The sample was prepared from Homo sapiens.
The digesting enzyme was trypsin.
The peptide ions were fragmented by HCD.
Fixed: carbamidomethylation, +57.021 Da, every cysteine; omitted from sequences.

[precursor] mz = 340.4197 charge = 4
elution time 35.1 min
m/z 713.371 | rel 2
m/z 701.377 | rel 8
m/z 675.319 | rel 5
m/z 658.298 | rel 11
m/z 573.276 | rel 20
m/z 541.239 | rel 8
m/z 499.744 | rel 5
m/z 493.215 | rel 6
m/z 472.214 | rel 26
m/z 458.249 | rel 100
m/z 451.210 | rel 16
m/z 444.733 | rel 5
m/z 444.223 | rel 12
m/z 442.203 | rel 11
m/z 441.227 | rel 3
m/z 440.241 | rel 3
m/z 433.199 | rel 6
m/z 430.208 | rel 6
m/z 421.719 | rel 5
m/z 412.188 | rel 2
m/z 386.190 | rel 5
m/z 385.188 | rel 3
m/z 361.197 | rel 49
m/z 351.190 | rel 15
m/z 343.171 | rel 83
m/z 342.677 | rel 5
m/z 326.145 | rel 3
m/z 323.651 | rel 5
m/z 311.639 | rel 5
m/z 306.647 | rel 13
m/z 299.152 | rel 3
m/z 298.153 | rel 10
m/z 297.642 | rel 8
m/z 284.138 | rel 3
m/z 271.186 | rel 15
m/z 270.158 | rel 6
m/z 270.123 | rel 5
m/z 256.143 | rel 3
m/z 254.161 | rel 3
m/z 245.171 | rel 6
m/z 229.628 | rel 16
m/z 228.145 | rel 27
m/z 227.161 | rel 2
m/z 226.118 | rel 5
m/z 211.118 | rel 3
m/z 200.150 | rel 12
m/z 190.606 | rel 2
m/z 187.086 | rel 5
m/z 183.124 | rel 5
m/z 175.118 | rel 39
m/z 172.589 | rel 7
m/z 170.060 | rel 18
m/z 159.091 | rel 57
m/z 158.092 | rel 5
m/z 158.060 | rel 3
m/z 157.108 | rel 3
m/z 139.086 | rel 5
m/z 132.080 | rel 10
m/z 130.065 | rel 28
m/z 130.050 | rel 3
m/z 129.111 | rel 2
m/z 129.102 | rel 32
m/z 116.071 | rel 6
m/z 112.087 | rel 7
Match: RADEWKDPWR
How sure: 99%
Error: -2.2 ppm | Protein: Zinc finger CCCH domain-containing protein 18 (ZC3H18, Q86VM9) | Observed mass: 1357.650 Da | Order taken from the database: R1-A2
Assigned peaks: y1 (175.118) | y2 (361.197) | y3 (458.249) | y3++ (229.628) | y4 (573.276) | y5 (701.377) | y5++ (351.190) | b2 (228.145) | b3 (343.171) | b4 (472.214) | b5 (658.298) | b7++ (451.210) | y1-H2O (157.108) | y1-NH3 (158.092) | y2-NH3++ (172.589) | y3-H2O (440.241) | y3-NH3 (441.227) | y5-NH3++ (342.677) | b2-NH3 (211.118) | b3-NH3 (326.145) | b6-NH3++ (385.188) | b7-H2O++ (442.203) | a1 (129.111) | a2 (200.150) | internal-PW-CO (256.143) | internal-PW (284.138) | internal-WKD (430.208) | internal-EWK (444.223) | Imm-R-NH3 (112.087) | Imm-W (159.091)